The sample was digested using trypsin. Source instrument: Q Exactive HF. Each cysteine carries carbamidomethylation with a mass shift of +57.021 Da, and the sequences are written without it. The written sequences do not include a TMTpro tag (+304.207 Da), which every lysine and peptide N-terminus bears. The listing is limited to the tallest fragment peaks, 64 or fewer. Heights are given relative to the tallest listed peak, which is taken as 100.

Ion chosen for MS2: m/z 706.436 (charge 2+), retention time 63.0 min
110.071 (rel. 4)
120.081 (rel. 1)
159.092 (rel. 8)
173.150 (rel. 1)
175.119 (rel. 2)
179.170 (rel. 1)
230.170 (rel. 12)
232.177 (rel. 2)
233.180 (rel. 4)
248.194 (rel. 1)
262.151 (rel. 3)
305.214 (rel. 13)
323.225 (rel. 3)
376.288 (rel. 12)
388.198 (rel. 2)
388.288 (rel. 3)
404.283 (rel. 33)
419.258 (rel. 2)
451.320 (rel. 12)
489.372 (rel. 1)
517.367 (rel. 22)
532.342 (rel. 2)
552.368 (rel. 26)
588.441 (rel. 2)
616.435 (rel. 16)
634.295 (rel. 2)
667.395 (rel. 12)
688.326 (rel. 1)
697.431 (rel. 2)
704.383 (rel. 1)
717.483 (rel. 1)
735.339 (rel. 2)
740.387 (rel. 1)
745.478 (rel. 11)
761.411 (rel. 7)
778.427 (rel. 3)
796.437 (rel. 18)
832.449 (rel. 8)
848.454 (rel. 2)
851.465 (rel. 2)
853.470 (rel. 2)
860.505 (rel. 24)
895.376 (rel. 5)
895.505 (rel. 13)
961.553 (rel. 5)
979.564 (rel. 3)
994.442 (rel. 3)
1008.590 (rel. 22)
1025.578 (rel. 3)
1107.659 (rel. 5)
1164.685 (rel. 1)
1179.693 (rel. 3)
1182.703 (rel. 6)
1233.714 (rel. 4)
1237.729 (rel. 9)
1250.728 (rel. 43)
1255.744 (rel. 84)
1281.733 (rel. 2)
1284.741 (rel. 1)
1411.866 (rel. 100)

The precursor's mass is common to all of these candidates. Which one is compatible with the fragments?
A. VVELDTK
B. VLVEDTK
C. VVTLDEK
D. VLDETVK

Which one? B, VLVEDTK.

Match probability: 99%
Annotated peaks: prec at 1411.866 | b1 at 404.283 | y2 at 552.368 | b5 at 860.505 | b2 at 517.367 | y6 at 1008.590 | y4 at 796.437 | b3 at 616.435 | y5 at 895.505 | whole tag at 305.214 | a1 at 376.288 | y3 at 667.395 | y1 at 451.320 | b4 at 745.478 | b6 at 961.553 | y4-H2O at 778.427 | prec-H2O(2+) at 697.431 | a3 at 588.441 | a2 at 489.372 | a4 at 717.483